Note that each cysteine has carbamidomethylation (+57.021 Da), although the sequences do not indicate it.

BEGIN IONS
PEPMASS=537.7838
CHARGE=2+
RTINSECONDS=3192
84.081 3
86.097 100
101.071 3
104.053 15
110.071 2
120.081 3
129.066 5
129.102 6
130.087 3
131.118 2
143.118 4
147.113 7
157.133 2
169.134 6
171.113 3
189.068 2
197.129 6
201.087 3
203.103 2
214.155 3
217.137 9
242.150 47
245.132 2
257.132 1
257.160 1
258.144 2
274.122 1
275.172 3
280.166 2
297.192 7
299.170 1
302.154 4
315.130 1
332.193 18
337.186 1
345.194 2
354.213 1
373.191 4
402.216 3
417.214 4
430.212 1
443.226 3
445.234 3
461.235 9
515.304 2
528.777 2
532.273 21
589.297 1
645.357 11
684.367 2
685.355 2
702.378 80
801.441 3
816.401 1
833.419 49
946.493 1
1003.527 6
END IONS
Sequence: AGLMGLAEGQK
Confidence: 99%
Other candidates: none found
Chemical formula: C45H79N13O15S | Precursor mass error: -0.8 ppm | Intensity explained: 90% | Cleavages seen: 10 of 10 | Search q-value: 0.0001 | Source protein: Cold-shock protein (EHO51_05545, A0A3G8M4K2) | Location: 37-47 | Observed mass: 1073.553 Da | Order taken from the database: none
Fragment ions: 86.10 = imm. L/I | 702.38 = y7 | 833.42 = y8 | 242.15 = b3 | 532.27 = y5 | 332.19 = y3 | 104.05 = imm. M | 645.36 = y6 | 217.14 = internal-LM-CO | 461.24 = y4 | 147.11 = y1 | 129.10 = y1-H2O | 1003.53 = y10 | 129.07 = b2 | 302.15 = internal-GLM | 417.21 = y8^2 | 143.12 = internal-GL-CO | 373.19 = b4 | 214.16 = a3 | 101.07 = a2 | 201.09 = internal-AE | 402.22 = a5 | 171.11 = internal-GL | 84.08 = imm. K-NH3 | 275.17 = y2 | 443.23 = y4-H2O | 130.09 = y1-NH3 | 684.37 = y7-H2O | 258.14 = y2-NH3 | 245.13 = internal-LM | 345.19 = a4 | 189.07 = internal-MG | 528.78 = precursor-H2O^2 | 685.36 = y7-NH3 | 315.13 = internal-EGQ | 257.16 = y2-H2O | 430.21 = b5

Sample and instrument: Sampled organism(s): Methylocystis hydrogenophila. Sample details: strain: SC2; material: cells. Protease: trypsin. These spectra were measured on Q Exactive.